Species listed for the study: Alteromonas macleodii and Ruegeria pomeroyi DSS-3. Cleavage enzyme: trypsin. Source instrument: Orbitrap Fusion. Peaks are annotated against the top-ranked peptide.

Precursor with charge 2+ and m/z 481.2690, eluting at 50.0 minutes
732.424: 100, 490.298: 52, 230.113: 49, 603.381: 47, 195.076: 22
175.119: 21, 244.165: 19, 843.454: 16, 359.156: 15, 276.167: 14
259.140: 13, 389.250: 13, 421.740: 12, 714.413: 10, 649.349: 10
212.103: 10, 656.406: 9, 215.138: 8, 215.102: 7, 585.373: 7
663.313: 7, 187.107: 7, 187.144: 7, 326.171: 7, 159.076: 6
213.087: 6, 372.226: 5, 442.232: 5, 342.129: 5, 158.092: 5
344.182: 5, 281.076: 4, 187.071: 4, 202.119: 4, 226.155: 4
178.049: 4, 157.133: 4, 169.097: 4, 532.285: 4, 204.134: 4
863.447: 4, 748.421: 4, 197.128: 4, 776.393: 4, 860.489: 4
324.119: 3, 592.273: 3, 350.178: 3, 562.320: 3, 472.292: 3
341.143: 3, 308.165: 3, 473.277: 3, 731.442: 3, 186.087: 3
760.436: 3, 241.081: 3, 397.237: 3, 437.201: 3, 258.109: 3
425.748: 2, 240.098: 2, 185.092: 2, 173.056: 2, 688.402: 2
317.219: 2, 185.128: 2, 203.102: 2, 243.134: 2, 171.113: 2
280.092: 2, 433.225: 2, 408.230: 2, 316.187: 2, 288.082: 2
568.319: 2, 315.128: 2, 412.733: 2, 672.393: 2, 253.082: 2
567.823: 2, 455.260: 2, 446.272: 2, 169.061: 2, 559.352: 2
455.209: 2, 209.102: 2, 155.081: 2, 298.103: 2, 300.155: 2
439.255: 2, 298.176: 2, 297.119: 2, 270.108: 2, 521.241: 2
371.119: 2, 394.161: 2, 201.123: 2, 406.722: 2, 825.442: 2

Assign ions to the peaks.
158.092 [y(1)-NH3]; 175.119 [y(1)]; 187.144 [internal IT-CO]; 197.128 [internal IT-H2O]; 202.119 [a(2)]; 212.103 [b(2)-H2O]; 213.087 [b(2)-NH3]; 215.138 [internal IT]; 230.113 [b(2)]; 240.098 [internal QE-H2O]; 243.134 [internal EI]; 258.109 [internal QE]; 259.140 [y(2)-NH3]; 276.167 [y(2)]; 298.176 [internal TIT-H2O]; 316.187 [internal TIT]; 326.171 [internal EIT-H2O]; 341.143 [b(3)-H2O]; 342.129 [b(3)-NH3]; 344.182 [internal EIT]; 359.156 [b(3)]; 372.226 [y(3)-NH3]; 389.250 [y(3)]; 421.740 [y(7)-H2O 2+]; 455.209 [b(4)-NH3]; 472.292 [y(4)-H2O]; 490.298 [y(4)]; 585.373 [y(5)-H2O]; 603.381 [y(5)]; 714.413 [y(6)-H2O]; 732.424 [y(6)]; 843.454 [y(7)-NH3]; 860.489 [y(7)]

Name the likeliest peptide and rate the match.
TQEITITR
Estimated confidence: 0.99

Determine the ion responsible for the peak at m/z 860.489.
Identity of m/z 860.489: y(7) - the last 7 residues (QEITITR), charge 1+.